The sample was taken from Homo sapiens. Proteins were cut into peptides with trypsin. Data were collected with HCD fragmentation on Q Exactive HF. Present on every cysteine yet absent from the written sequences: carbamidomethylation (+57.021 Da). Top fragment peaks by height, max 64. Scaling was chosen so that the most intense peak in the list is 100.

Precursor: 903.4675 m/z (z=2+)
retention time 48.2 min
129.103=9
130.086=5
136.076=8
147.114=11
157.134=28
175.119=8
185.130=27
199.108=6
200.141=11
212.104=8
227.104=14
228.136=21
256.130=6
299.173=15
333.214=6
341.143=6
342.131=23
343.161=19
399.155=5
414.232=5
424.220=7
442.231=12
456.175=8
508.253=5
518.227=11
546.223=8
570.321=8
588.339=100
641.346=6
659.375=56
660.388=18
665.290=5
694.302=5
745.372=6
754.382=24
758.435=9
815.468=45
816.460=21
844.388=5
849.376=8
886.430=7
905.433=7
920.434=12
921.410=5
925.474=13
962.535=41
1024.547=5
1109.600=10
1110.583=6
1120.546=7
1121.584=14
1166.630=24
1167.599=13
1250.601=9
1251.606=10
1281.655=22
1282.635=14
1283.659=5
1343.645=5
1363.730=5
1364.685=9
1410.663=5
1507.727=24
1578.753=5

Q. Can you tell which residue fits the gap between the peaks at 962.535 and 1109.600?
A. gap=147.065; residue=phenylalanine (F); residue mass=147.068

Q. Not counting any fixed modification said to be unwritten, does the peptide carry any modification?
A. Yes. Modification(s): deamidation on N6.

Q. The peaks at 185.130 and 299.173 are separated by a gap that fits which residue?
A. Subtraction gives 114.043, which matches the residue mass of asparagine (N) (114.043).

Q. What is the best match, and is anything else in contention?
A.
* AINPEN[Deamidated]GFFGVAPGTSVK: 98%

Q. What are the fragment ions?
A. 588.339 -> y6 | 659.375 -> y7 | 815.468 -> y9 | 962.535 -> y10 | 157.134 -> a2 | 185.130 -> b2 | 754.382 -> y15^2 | 1166.630 -> y12 | 342.131 -> int(PEN[Deamidated]) | 1281.655 -> y13 | 228.136 -> int(IN) | 343.161 -> int(PGTS) | 299.173 -> b3 | 227.104 -> int(PE) | 442.231 -> int(PGTSV) | 200.141 -> int(IN-28) | 147.114 -> y1 | 1109.600 -> y11 | 758.435 -> y8 | 129.103 -> y1-18 | 546.223 -> int(PEN[Deamidated]GF) | 456.175 -> int(NPEN[Deamidated]) | 570.321 -> y6-18 | 212.104 -> int(NP) | 256.130 -> int(PGT) | 199.108 -> int(PE-28) | 333.214 -> y3 | 745.372 -> y15-18^2 | 130.086 -> y1-17 | 844.388 -> b8 | 399.155 -> int(PEN[Deamidated]G)

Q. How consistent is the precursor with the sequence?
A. Calculated m/z: 903.4571; error: +11.6 ppm.